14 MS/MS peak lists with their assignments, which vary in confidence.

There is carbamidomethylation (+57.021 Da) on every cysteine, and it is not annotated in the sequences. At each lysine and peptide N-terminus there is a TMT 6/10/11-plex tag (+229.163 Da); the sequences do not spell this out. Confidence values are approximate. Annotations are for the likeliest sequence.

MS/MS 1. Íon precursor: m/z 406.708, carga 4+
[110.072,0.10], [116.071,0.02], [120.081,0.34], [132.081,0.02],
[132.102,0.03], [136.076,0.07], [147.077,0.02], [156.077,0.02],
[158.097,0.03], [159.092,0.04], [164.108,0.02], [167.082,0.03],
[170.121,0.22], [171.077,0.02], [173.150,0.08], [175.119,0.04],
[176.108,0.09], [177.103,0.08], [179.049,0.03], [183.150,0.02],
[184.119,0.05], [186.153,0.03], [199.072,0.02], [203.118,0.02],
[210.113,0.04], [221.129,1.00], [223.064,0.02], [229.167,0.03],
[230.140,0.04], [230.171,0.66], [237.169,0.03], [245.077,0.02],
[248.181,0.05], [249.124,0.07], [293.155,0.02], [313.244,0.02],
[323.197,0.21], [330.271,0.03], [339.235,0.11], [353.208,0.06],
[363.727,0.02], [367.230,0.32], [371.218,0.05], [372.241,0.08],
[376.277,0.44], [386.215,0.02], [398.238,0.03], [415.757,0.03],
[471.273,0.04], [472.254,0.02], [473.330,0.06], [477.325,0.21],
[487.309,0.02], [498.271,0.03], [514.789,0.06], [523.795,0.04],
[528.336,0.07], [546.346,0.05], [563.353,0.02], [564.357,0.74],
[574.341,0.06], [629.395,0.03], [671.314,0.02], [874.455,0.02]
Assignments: 110.072 immonium H; 184.119 b1++; 230.171 cleaved tag; 293.155 b3++; 339.235 a1+; 363.727 y4-NH3++; 367.230 b1+; 372.241 y4++; 376.277 y1+; 471.273 y6-H3PO4++; 498.271 b2+; 514.789 y7-H3PO4++; 629.395 y3-NH3+
Interpretation: HMSES[Phospho]PNRK (prob. 0.90); alternatively HMS[Phospho]ESPNRK (prob. 0.10)
Formula: C59[13C]8H113N18[15N]2O22PS
Precursor neutral mass: 1622.803 Da

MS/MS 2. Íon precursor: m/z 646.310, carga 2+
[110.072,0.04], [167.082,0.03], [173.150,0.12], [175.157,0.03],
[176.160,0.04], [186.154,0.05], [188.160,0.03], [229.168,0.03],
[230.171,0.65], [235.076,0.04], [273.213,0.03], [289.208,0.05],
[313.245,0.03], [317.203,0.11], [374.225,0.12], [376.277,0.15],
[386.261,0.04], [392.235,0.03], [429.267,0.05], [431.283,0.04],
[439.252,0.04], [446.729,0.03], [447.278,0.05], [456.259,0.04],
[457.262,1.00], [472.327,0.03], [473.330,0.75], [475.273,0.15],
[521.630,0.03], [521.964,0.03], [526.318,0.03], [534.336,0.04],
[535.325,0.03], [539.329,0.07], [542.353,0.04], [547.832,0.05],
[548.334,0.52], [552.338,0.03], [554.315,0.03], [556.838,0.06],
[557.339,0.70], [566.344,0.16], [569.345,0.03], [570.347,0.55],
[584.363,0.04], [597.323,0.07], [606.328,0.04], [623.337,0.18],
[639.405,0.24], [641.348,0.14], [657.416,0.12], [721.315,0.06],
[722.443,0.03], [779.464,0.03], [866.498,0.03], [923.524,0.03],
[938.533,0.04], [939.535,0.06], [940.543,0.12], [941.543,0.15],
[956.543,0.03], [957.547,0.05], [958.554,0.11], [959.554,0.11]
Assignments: 230.171 cleaved tag; 289.208 a1+; 317.203 b1+; 374.225 b2+; 376.277 y1+; 457.262 b3-H3PO4+; 473.330 y2+; 542.353 y3-H3PO4+; 554.315 b4-H3PO4+; 597.323 prec-H3PO4++; 639.405 y4-H3PO4+; 721.315 b5-H3PO4+
Interpretation: SGT[Phospho]PS[Phospho]PK (prob. 0.99)
Formula: C44[13C]8H90N10[15N]2O21P2
Precursor neutral mass: 1290.605 Da

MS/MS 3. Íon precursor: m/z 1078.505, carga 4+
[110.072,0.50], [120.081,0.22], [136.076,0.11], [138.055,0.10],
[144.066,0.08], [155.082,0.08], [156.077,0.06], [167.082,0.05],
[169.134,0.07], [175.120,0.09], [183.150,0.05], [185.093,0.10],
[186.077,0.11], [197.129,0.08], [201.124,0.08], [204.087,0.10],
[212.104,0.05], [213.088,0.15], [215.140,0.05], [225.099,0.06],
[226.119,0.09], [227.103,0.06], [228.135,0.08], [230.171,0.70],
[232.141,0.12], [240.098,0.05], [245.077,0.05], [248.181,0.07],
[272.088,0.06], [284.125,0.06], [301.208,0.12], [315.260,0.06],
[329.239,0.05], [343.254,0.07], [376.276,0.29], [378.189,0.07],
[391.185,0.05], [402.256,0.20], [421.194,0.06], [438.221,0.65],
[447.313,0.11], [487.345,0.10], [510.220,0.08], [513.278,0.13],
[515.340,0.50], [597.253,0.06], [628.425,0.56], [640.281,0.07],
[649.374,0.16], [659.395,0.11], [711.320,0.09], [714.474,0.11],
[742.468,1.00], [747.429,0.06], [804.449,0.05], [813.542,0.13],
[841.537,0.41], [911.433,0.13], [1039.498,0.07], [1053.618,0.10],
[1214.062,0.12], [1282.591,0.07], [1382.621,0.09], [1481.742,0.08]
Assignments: no assignments
Interpretation: no confident match
Precursor neutral mass: 4309.991 Da

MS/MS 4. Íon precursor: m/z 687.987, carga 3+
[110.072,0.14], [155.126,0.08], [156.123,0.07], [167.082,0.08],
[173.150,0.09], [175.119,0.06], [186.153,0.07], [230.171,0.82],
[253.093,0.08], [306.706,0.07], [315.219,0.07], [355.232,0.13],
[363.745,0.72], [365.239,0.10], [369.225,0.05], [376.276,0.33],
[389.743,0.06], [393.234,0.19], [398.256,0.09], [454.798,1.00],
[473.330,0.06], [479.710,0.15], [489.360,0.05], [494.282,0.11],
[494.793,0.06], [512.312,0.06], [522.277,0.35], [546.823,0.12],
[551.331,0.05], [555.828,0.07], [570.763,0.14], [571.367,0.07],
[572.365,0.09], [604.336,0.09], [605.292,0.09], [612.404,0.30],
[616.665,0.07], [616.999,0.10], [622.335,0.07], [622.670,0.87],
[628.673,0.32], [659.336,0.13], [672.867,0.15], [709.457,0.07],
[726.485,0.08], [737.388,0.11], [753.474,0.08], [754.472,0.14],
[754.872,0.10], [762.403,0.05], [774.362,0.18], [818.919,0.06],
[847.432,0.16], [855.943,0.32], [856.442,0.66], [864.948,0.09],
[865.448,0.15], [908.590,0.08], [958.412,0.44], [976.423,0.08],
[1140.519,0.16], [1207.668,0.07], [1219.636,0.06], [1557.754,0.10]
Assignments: 110.072 immonium H; 230.171 cleaved tag; 253.093 HD internal; 306.706 y3-NH3++; 315.219 y3++; 355.232 y4-NH3++; 363.745 y4++; 365.239 a1+; 376.276 y1+; 393.234 b1+; 398.256 y5-H3PO4++; 454.798 y6-H3PO4++; 479.710 b6-H3PO4++; 494.282 a2+; 512.312 y7-H3PO4++; 522.277 b2+; 612.404 y3-NH3+; 659.336 b3+; 709.457 y4-NH3+; 726.485 y4+; 774.362 b4+; 908.590 y6-H3PO4+; 958.412 b6-H3PO4+
Interpretation: YEHDS[Phospho]DLS[Phospho]PPRK (prob. 0.99)
Formula: C78[13C]8H136N20[15N]2O32P2
Precursor neutral mass: 2060.939 Da

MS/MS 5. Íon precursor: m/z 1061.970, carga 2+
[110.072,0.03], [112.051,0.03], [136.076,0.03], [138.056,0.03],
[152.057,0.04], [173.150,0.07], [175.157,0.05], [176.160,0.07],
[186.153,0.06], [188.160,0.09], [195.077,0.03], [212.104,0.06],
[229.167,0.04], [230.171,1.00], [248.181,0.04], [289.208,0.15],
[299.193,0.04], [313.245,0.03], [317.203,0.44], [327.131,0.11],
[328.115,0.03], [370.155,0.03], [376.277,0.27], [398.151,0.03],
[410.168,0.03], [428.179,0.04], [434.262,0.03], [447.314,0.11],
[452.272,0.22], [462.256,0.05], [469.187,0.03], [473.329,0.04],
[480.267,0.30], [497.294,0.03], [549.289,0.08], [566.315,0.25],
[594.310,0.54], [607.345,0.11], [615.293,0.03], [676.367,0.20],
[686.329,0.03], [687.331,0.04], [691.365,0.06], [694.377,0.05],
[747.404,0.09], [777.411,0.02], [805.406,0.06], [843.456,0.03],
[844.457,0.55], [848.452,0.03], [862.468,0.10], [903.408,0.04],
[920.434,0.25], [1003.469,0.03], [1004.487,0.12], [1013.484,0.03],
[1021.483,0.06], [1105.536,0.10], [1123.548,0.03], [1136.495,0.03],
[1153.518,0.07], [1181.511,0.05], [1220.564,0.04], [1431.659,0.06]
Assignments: 136.076 immonium Y; 212.104 NP internal; 230.171 cleaved tag; 289.208 a1+; 317.203 b1+; 327.131 PND internal; 376.277 y1+; 428.179 PNDT internal; 447.314 y2+; 452.272 a2+; 462.256 b2-H2O+; 480.267 b2+; 566.315 a3+; 594.310 b3+; 607.345 y3+; 676.367 y4-H3PO4+; 691.365 b4+; 747.404 y5-H3PO4+; 777.411 a5+; 805.406 b5+; 844.457 y6-H3PO4+; 903.408 b6-NH3+; 920.434 b6+; 1003.469 b7-H2O+; 1021.483 b7+; 1105.536 y8-H3PO4+; 1153.518 a8+; 1181.511 b8+; 1220.564 y9-H3PO4+; 1431.659 y11-H3PO4+
Interpretation: SYNPNDTCPAS[Phospho]CAK (prob. 0.99)
Formula: C79[13C]8H138N21[15N]2O32PS2
Precursor neutral mass: 2121.925 Da

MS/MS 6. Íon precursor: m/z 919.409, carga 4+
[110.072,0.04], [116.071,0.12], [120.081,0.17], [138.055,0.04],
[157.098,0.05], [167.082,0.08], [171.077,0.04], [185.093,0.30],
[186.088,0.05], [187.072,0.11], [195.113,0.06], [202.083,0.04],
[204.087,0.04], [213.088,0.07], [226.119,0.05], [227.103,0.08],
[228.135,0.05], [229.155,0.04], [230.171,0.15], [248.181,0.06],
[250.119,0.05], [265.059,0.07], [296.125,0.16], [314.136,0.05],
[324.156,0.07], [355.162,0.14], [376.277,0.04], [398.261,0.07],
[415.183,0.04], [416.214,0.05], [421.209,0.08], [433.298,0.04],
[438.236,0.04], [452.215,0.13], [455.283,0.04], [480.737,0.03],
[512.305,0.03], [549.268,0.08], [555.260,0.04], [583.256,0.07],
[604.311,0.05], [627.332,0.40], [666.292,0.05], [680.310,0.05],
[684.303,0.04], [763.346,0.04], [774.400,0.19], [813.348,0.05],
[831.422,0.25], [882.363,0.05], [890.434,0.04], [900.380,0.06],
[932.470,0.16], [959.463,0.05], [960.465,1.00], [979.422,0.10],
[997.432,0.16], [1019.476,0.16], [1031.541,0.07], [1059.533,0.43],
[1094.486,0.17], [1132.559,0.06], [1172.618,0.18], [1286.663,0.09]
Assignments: no assignments
Interpretation: no confident match
Precursor neutral mass: 3673.607 Da

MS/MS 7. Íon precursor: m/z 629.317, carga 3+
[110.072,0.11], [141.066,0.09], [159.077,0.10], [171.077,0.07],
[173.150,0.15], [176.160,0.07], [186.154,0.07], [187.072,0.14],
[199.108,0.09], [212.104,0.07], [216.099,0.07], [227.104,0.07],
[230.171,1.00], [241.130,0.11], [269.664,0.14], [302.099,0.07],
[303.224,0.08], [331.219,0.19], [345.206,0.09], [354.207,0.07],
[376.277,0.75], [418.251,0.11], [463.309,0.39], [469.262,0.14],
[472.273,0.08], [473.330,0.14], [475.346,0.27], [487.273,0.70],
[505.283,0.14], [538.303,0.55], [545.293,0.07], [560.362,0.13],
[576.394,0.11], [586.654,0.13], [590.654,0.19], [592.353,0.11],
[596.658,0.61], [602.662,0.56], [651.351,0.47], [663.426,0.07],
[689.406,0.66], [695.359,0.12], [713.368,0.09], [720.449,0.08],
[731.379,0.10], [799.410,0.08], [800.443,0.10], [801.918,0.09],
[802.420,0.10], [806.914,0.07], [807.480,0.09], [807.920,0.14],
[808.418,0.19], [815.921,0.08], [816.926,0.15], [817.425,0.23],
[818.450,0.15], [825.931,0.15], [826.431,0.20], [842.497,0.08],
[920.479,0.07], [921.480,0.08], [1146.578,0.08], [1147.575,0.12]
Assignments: 199.108 PE-CO internal; 227.104 PE internal; 230.171 cleaved tag; 303.224 a1+; 331.219 b1+; 345.206 y4++; 376.277 y1+; 418.251 b2+; 463.309 y2+; 487.273 b3-H3PO4+; 538.303 y7++; 592.353 y3+; 596.658 prec-H3PO4+++; 651.351 y9++; 689.406 y4+; 713.368 b5-H3PO4+; 800.443 y5-H2O+; 818.450 y5+
Interpretation: TSS[Phospho]PETREPESK (prob. 0.90); alternatively TSSPET[Phospho]REPESK (prob. 0.05)
Formula: C70[13C]8H131N18[15N]2O31P
Precursor neutral mass: 1884.929 Da

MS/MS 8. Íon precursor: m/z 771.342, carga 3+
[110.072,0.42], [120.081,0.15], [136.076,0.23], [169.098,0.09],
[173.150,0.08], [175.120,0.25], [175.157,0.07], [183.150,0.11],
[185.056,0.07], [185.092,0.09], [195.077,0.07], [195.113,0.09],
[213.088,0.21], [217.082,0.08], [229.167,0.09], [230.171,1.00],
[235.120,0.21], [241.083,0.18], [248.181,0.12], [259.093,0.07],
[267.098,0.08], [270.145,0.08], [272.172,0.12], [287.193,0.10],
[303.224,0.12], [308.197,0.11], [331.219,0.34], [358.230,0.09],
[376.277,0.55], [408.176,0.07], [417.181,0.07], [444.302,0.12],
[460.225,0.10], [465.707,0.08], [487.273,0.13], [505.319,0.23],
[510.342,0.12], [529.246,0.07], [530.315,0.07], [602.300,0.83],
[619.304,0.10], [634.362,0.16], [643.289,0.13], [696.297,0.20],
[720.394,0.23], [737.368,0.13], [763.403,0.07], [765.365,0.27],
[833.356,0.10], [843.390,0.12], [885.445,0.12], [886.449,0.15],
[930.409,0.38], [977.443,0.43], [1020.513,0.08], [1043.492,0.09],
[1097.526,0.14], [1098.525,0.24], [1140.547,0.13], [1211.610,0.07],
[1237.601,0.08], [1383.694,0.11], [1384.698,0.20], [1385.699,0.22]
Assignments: 110.072 immonium H; 136.076 immonium Y; 175.120 y1+; 230.171 cleaved tag; 287.193 b1+; 308.197 PPL internal; 358.230 b2+; 417.181 y7-H3PO4++; 465.707 y8-H3PO4++; 487.273 b3+; 602.300 b4+; 619.304 y11-H3PO4++; 696.297 y6-H3PO4+; 737.368 a5+; 765.365 b5+; 833.356 y7-H3PO4+; 930.409 y8-H3PO4+; 977.443 b7+; 1043.492 y9-H3PO4+; 1140.547 y10-H3PO4+; 1237.601 y11-H3PO4+
Interpretation: GAEDYPDPPLPHS[Phospho]YSSDR (prob. 0.50); alternatively GAEDYPDPPLPHSYS[Phospho]SDR (prob. 0.30); alternatively GAEDYPDPPLPHSYSS[Phospho]DR (prob. 0.20)
Precursor neutral mass: 2311.004 Da

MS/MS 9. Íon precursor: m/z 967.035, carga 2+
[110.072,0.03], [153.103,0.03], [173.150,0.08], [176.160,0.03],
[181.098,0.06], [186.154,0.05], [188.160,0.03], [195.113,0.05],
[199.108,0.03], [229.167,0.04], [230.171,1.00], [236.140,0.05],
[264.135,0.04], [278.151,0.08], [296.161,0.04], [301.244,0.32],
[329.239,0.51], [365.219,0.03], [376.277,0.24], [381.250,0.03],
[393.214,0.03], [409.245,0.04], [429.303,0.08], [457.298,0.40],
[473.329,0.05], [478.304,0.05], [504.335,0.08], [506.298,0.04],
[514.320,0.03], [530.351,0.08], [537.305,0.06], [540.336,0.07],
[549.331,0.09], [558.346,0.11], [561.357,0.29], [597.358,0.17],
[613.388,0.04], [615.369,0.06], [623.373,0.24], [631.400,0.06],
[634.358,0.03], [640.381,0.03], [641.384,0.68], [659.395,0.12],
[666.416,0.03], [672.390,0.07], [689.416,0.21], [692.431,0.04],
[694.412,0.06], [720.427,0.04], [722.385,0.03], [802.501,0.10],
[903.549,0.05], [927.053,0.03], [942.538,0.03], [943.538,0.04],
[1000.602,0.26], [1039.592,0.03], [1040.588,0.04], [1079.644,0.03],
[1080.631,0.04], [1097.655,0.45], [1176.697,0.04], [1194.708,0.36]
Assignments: 181.098 PT-H2O internal; 195.113 PP internal; 199.108 PT internal; 230.171 cleaved tag; 278.151 PPT-H2O internal; 296.161 PPT internal; 301.244 a1+; 329.239 b1+; 376.277 y1+; 393.214 PPPT internal; 409.245 PPTI internal; 429.303 a2+; 457.298 b2+; 504.335 y2+; 506.298 PPPTI internal; 530.351 a3+; 537.305 PPTIQ internal; 540.336 b3-H2O+; 549.331 y8++; 558.346 b3+; 561.357 y3+; 634.358 PPPTIQ internal; 641.384 b4-H3PO4+; 672.390 y4-NH3+; 689.416 y4+; 802.501 y5+; 903.549 y6+; 1000.602 y7+; 1079.644 y8-H2O+; 1080.631 y8-NH3+; 1097.655 y8+; 1176.697 y9-H2O+; 1194.708 y9+
Interpretation: VQTT[Phospho]PPPTIQGQK (prob. 0.98)
Formula: C77[13C]8H144N19[15N]2O27P
Precursor neutral mass: 1932.055 Da

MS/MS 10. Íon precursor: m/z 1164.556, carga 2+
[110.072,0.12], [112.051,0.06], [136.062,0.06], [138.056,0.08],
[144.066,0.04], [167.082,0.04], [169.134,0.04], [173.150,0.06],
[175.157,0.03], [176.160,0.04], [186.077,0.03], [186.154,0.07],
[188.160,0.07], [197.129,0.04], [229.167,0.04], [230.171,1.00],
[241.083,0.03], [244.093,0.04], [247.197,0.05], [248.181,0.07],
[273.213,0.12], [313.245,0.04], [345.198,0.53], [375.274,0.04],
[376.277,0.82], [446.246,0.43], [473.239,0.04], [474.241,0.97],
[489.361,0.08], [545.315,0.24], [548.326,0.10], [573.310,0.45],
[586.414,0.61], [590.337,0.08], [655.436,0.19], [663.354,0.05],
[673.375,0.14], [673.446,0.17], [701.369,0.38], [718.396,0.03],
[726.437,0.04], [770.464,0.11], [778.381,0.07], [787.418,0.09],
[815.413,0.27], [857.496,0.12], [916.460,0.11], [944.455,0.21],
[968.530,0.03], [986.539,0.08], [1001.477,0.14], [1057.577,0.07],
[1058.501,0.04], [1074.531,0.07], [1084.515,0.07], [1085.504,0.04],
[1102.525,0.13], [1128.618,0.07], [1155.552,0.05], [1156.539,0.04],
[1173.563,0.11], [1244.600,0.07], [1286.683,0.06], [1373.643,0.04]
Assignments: 230.171 cleaved tag; 244.093 NE internal; 345.198 b1+; 376.277 y1+; 446.246 a2+; 474.241 b2+; 489.361 y2+; 545.315 a3+; 573.310 b3+; 586.414 y3+; 655.436 y4-H3PO4+; 673.375 a4+; 701.369 b4+; 770.464 y5-H3PO4+; 787.418 a5+; 815.413 b5+; 857.496 y6-H3PO4+; 916.460 a6+; 944.455 b6+; 986.539 y7-H3PO4+; 1001.477 b7+; 1057.577 y8-H3PO4+; 1074.531 a8+; 1084.515 y7+; 1085.504 b8-NH3+; 1102.525 b8+; 1128.618 y9-H3PO4+; 1155.552 y8+; 1156.539 b9-NH3+; 1173.563 b9+; 1244.600 b10+; 1286.683 y11-H3PO4+; 1373.643 b11+
Interpretation: DEVQNEGTAAESDS[Phospho]PLK (prob. 0.60); alternatively DEVQNEGTAAES[Phospho]DSPLK (prob. 0.40)
Precursor neutral mass: 2327.097 Da

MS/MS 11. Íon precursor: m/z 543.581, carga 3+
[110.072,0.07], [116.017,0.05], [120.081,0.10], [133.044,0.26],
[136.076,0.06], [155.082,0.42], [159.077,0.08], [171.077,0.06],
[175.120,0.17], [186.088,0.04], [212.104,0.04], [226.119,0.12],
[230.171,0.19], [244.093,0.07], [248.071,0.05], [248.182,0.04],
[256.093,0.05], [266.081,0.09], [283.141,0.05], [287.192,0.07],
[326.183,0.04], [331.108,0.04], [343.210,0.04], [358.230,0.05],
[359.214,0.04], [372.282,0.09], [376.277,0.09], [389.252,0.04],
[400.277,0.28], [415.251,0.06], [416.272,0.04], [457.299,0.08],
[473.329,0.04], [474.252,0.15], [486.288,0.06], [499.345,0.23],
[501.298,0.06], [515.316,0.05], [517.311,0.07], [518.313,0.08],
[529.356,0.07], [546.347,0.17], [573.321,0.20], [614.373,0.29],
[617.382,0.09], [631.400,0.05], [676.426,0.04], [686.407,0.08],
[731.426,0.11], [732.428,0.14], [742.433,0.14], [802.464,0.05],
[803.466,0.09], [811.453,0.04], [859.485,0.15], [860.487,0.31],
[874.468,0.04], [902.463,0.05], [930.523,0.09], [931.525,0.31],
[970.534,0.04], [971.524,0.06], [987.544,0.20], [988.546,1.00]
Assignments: no assignments
Interpretation: unidentified
Precursor neutral mass: 1627.721 Da

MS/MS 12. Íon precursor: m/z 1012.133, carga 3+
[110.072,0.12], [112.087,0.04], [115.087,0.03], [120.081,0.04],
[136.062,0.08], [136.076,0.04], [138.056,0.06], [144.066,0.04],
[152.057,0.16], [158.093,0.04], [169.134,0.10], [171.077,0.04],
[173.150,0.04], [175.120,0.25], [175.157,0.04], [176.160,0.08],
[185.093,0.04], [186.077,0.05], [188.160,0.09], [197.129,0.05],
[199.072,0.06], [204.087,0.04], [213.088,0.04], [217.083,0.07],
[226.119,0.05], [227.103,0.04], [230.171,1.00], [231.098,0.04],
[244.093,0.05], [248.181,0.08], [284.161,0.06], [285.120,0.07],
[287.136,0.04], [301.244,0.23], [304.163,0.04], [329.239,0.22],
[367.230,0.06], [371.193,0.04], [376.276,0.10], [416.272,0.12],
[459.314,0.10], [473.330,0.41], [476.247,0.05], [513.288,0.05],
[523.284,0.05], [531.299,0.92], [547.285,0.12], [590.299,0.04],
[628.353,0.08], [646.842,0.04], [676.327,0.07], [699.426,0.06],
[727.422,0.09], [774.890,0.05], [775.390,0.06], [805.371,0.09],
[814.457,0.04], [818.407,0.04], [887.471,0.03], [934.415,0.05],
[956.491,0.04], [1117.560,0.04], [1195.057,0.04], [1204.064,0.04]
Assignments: 112.087 immonium R-NH3; 158.093 y1-NH3+; 169.134 PV-CO internal; 175.120 y1+; 185.093 DP-CO internal; 197.129 PV internal; 199.072 SE-H2O internal; 213.088 DP internal; 217.083 SE internal; 230.171 cleaved tag; 231.098 TE internal; 244.093 DQ internal; 284.161 PVS internal; 287.136 y2-NH3+; 301.244 a1+; 304.163 y2+; 329.239 b1+; 371.193 PVSS internal; 416.272 b2+; 476.247 y4+; 513.288 b3-H2O+; 531.299 b3+; 547.285 y5+; 628.353 b4+; 676.327 y6+; 699.426 a5+; 727.422 b5+; 774.890 y11++; 775.390 y11++ 13C; 805.371 y7+; 814.457 b6+; 934.415 y8+; 1117.560 b9+
Interpretation: VSDPVSSSESS[Phospho]DQEKEEEAATER (prob. 0.45); alternatively VSDPVSSSES[Phospho]SDQEKEEEAATER (prob. 0.35); alternatively VSDPVSSS[Phospho]ESSDQEKEEEAATER (prob. 0.10); alternatively VSDPVSS[Phospho]SESSDQEKEEEAATER (prob. 0.10)
Precursor neutral mass: 3033.377 Da

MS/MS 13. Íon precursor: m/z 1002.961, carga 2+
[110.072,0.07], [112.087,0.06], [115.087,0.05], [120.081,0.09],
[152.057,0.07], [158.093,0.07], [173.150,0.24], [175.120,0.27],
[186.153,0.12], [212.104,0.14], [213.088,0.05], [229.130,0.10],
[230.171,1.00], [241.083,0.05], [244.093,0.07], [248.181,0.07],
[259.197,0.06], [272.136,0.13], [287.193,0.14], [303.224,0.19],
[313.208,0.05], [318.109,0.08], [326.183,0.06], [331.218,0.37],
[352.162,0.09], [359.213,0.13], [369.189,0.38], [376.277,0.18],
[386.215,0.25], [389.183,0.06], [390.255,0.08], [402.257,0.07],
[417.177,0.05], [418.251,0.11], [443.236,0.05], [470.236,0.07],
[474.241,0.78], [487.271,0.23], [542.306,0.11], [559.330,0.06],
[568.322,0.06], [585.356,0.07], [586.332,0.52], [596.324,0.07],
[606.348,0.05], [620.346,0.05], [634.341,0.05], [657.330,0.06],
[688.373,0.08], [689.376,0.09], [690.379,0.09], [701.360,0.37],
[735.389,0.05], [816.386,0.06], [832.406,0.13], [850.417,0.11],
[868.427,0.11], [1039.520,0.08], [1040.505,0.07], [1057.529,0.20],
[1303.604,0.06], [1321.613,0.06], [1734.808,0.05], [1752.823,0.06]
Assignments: 112.087 immonium R-NH3; 120.081 immonium F; 158.093 y1-NH3+; 175.120 y1+; 212.104 PN internal; 230.171 cleaved tag; 244.093 DQ internal; 272.136 y2-NH3+; 303.224 a1+; 331.218 b1+; 369.189 y3-NH3+; 386.215 y3+; 390.255 a2+; 418.251 b2+; 470.236 y4-NH3+; 568.322 y5-H2O+; 586.332 y5+; 634.341 b4-H3PO4+; 701.360 y6+; 735.389 b5-H3PO4+; 816.386 y7+; 850.417 b6-H3PO4+; 1039.520 y9-H2O+; 1040.505 y9-NH3+; 1057.529 y9+; 1321.613 b10-H3PO4+
Interpretation: TSS[Phospho]FTDQLDDVTPNR (prob. 0.70); alternatively TSSFT[Phospho]DQLDDVTPNR (prob. 0.25)
Precursor neutral mass: 2003.907 Da

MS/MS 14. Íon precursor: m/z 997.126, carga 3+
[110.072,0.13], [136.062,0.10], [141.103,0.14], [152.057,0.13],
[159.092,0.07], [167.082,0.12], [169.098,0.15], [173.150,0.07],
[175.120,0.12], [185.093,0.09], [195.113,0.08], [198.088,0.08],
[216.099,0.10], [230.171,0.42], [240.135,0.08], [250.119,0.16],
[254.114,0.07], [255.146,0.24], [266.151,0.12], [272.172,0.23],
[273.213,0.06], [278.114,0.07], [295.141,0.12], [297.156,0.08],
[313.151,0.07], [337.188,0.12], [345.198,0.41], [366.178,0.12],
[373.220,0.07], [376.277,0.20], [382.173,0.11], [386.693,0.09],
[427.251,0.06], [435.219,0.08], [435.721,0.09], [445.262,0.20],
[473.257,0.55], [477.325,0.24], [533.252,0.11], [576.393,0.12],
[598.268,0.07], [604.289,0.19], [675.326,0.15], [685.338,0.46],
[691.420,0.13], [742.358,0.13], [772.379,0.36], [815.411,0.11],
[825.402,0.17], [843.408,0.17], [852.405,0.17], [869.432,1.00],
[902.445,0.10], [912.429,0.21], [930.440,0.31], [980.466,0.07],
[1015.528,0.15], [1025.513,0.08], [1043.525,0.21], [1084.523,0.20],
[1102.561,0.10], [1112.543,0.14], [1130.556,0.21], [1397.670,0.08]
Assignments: 141.103 PA-CO internal; 167.082 SP-H2O internal; 169.098 PA internal; 175.120 y1+; 185.093 SP internal; 195.113 PP internal; 198.088 SQ-H2O internal; 216.099 SQ internal; 230.171 cleaved tag; 240.135 PAA internal; 255.146 y2-NH3+; 266.151 PPA internal; 272.172 y2+; 295.141 PSQ-H2O internal; 297.156 PAQ internal; 313.151 PSQ internal; 337.188 PPAA internal; 345.198 b1+; 373.220 y3+; 386.693 y7++; 435.219 y8++; 435.721 y8++ 13C; 445.262 a2+; 473.257 b2+; 533.252 y4+; 598.268 PPAACT internal; 604.289 y5+; 675.326 y6+; 685.338 b4+; 742.358 b5+; 772.379 y7+; 815.411 a6+; 825.402 b6-H2O+; 843.408 b6+; 852.405 y8-NH3+; 869.432 y8+; 902.445 a7+; 912.429 b7-H2O+; 930.440 b7+; 980.466 y9-NH3+; 1015.528 a8+; 1025.513 b8-H2O+; 1043.525 b8+; 1084.523 y10+; 1102.561 a9+; 1112.543 b9-H2O+; 1130.556 b9+
Interpretation: DQPDGTSLSPAQS[Phospho]PSQSQPPAACTPR (prob. 0.65); alternatively DQPDGTSLSPAQSPS[Phospho]QSQPPAACTPR (prob. 0.25); alternatively DQPDGTSLS[Phospho]PAQSPSQSQPPAACTPR (prob. 0.05)
Precursor neutral mass: 2988.356 Da

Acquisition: The sample analysed here came from Mus musculus. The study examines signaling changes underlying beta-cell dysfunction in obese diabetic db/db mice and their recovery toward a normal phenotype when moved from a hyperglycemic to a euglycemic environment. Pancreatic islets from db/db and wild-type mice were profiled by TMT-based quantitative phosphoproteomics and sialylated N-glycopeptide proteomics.